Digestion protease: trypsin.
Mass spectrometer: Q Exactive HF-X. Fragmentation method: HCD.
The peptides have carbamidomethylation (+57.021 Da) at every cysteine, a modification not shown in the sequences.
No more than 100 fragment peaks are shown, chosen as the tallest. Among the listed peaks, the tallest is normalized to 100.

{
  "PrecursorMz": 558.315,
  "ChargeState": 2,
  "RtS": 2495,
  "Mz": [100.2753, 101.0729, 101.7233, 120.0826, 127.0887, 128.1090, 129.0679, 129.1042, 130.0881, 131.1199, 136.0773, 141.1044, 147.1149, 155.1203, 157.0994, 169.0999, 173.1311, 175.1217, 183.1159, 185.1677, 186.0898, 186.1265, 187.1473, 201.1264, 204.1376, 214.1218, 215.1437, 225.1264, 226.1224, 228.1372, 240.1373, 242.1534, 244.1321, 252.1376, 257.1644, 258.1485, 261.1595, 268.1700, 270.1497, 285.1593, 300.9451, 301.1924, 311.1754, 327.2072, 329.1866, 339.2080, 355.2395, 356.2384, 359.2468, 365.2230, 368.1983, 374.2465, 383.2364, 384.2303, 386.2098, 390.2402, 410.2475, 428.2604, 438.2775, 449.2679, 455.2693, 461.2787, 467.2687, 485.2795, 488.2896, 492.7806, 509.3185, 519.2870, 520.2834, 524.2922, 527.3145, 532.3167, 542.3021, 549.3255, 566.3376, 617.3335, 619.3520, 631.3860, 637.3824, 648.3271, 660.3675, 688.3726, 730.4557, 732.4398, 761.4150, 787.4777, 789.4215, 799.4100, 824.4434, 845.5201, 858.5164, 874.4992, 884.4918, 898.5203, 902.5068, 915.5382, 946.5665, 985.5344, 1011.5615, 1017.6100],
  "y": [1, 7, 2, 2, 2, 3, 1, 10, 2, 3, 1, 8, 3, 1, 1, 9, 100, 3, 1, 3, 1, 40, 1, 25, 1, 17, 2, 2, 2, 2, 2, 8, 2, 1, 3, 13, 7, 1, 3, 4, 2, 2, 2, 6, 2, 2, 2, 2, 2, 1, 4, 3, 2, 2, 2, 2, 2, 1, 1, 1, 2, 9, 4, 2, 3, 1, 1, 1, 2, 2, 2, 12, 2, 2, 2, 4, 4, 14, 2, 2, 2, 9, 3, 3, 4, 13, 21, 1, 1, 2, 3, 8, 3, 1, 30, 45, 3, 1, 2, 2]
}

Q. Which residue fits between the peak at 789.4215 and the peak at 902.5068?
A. The two peaks differ by 113.0853; this matches leucine or isoleucine (L/I), residue mass 113.0841.

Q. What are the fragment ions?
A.
y1: 175.1217
y3: 359.2468
y4: 488.2896
y5: 617.3335
y6: 688.3726
y7: 789.4215
y8: 902.5068
b2: 214.1218
b3: 327.2072
b4: 428.2604
y7-H2O^2: 386.2098
y8-H2O: 884.4918
y9-NH3^2: 492.7806
b4-H2O: 410.2475
a2: 186.1265

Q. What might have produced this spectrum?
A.
  NVLTAEEIAR: near certain

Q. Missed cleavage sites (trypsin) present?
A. No site was missed.

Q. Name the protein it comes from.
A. PTS fructose transporter subunit IIC (CNY62_08395, A0A291BZ62, Brochothrix thermosphacta), residues 213 to 222 (shared; other genes: 1).